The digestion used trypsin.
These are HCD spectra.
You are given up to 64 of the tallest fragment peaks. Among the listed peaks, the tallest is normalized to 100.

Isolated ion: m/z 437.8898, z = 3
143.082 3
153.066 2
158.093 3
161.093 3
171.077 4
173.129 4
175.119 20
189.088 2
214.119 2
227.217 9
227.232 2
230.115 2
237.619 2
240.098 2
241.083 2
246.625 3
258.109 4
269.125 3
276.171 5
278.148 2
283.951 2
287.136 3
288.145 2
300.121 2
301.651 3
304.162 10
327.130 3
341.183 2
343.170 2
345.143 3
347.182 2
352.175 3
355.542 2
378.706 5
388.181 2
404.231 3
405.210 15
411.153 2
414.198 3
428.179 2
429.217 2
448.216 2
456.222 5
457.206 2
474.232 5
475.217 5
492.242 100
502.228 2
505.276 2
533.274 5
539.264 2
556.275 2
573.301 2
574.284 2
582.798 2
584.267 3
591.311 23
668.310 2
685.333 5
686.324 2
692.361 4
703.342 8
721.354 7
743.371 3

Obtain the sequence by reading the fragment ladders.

Precursor m/z = 437.8898, charge = 3+, neutral mass = 1310.648 Da.

y series, reading in from the C-terminus, initial value water plus a proton (19.018):
y1 175.119: +156.101 = R
y2 304.162: +129.043 = E
y3 405.210: +101.048 = T
y4 492.242: +87.032 = S
y5 591.311: +99.069 = V
y6 692.361: +101.050 = T
Step from the last y ion to MH+: 619.29 = a gap of unknown composition

b ladder (N-terminus first), start = proton (1.007):
b2 276.171: +275.164 = perhaps F + K (order unknown)
b3 404.231: +128.060 = Q
b4 533.274: +129.043 = E
b6 721.354: +188.080 = perhaps G + M, or S + T (order unknown)

b 533.274 plus y 692.361 differs from the neutral mass plus two protons by 87.03 = S

Together the steps give [275.164 Da]QESTVSTER, with each open stretch written as its mass.

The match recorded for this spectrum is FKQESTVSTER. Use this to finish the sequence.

The gap of 275.164 is FK, calculated 275.163.
The whole peptide comes to 1310.647 Da, against 1310.648 measured.

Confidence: 99%
Peak identities: [(492.24, "y4"), (591.31, "y5"), (175.12, "y1"), (405.21, "y3"), (304.16, "y2"), (703.34, "b6-H2O"), (721.35, "b6"), (474.23, "y4-H2O"), (475.22, "y4-NH3"), (276.17, "b2"), (533.27, "b4"), (171.08, "int(ST-H2O)"), (692.36, "y6"), (258.11, "int(QE)"), (287.14, "y2-NH3"), (158.09, "y1-NH3"), (404.23, "b3"), (301.65, "b5-H2O²⁺"), (161.09, "int(ST-CO)"), (246.63, "y4²⁺"), (352.18, "b6-H2O²⁺"), (345.14, "int(QES)"), (327.13, "int(QES-H2O)"), (505.28, "a4"), (237.62, "y4-H2O²⁺"), (189.09, "int(ST)"), (573.30, "y5-H2O"), (574.28, "y5-NH3"), (582.80, "y10²⁺"), (388.18, "y3-NH3"), (240.10, "int(QE-H2O)"), (230.12, "int(QE-CO)")]